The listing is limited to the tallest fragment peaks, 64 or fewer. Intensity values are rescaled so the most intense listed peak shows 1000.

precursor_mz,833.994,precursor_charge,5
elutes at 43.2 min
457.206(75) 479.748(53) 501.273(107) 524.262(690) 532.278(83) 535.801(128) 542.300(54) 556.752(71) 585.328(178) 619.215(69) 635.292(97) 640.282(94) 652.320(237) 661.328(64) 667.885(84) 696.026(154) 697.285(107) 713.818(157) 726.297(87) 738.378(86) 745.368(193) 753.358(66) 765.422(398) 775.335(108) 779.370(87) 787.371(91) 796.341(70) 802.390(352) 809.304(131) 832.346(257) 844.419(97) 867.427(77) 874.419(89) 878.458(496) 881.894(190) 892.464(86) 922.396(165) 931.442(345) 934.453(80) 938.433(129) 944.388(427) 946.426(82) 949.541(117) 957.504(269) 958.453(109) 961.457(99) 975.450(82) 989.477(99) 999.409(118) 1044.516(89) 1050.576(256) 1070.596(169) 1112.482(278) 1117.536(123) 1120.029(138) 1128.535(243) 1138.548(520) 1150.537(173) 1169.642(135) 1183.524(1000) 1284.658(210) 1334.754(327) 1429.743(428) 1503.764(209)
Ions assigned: none
Potential peptides: no confident match

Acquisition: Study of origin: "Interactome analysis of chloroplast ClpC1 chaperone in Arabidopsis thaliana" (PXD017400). Sample: Arabidopsis thaliana. Experimental condition: material: rosette leaf, StrepTactin affinity eluate. The peptides come from proteins digested with trypsin. Instrument | Q Exactive.